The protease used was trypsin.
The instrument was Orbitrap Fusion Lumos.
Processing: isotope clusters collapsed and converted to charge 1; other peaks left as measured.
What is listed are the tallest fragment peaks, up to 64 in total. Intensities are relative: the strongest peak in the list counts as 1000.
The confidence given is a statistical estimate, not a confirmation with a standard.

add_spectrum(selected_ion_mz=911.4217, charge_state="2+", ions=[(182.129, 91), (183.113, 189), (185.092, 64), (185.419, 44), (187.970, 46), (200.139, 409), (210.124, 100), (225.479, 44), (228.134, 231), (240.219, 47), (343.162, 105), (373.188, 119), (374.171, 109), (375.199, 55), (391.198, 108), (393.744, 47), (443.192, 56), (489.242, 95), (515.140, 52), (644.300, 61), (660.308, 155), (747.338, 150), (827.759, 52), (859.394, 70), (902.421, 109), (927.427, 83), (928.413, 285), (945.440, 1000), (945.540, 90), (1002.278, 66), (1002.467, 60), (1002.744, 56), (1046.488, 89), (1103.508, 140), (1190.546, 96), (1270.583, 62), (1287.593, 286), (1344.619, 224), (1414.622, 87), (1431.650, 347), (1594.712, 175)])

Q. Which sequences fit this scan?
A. QVYSGPSGTPTSGNNNNK, 99%

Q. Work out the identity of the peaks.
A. y_9 = 945.440 | a_2 = 200.139 | y_15 = 1431.650 | y_13 = 1287.593 | y_9-NH3 = 928.413 | b_2 = 228.134 | y_14 = 1344.619 | y_16 = 1594.712 | y_6 = 660.308 | y_7 = 747.338 | y_11 = 1103.508 | b_3-H2O = 373.188 | precursor-H2O^2+ = 902.421 | b_3-NH3 = 374.171 | b_3 = 391.198 | internal PSGT = 343.162 | b_2-H2O = 210.124 | y_12 = 1190.546 | y_4 = 489.242 | y_10 = 1046.488 | y_15-NH3 = 1414.622 | y_9-H2O = 927.427 | b_9-H2O = 859.394 | internal PS = 185.092 | y_13^2+ = 644.300 | y_3 = 375.199

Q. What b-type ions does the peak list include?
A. b2 and b3.

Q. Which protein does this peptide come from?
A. Protein PAM1 (PAM1, P37304), residues 527 to 544.